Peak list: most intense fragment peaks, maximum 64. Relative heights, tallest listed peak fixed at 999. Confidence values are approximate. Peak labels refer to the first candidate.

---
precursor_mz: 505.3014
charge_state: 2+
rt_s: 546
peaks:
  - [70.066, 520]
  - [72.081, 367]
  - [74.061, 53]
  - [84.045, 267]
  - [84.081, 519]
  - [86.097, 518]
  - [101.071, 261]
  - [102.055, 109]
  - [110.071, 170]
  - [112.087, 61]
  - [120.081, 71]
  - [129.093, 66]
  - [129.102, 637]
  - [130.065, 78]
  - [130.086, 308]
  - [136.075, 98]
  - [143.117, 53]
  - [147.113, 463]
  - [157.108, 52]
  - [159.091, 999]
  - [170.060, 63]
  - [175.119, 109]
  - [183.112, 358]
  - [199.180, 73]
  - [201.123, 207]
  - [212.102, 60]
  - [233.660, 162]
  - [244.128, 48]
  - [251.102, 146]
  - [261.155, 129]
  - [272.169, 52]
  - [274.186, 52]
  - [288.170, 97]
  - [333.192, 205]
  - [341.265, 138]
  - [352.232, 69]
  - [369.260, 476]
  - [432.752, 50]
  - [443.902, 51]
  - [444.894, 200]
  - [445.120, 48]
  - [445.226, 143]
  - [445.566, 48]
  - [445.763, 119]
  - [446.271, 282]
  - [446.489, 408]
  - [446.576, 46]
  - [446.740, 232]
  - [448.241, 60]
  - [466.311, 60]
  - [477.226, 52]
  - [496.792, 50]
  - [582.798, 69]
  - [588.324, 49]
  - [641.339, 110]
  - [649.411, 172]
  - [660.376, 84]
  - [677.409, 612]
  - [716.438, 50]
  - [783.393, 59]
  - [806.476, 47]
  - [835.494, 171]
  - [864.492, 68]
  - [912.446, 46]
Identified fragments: imm. P at 70.07 | imm. V at 72.08 | imm. K-NH3 at 84.08 | imm. L/I at 86.10 | imm. R-NH3 at 112.09 | y1-H2O at 129.10 | y1-NH3 at 130.09 | y1 at 147.11 | imm. W at 159.09 | internal PN at 212.10 | b4++ at 233.66 | y2 at 333.19 | a3 at 341.27 | b3-NH3 at 352.23 | b3 at 369.26 | b4 at 466.31 | p-NH3++ at 496.79 | y5 at 641.34 | a6 at 649.41 | b6-NH3 at 660.38 | b6 at 677.41
Candidate sequences: {"RVLPPNWK": "95%"}
Theoretical neutral mass: 1008.5869 Da; Share of listed intensity explained: 57%; Backbone bonds with an ion: 4 of 7; From protein: Small ribosomal subunit protein uS15 (RPS13, P62277); Location: 133-140; Protein's organism: Homo sapiens

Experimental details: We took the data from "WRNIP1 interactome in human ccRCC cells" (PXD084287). The origin of the sample is Homo sapiens. Experimental condition: strain: 786-O; material: cell lysate immunoprecipitate; health: clear cell renal cell carcinoma; treatment: MG132; time: 6 h; extract: anti-WRNIP1 immunoprecipitation. The peptides come from proteins digested with trypsin. Instrument = Q Exactive HF; fragmentation = HCD.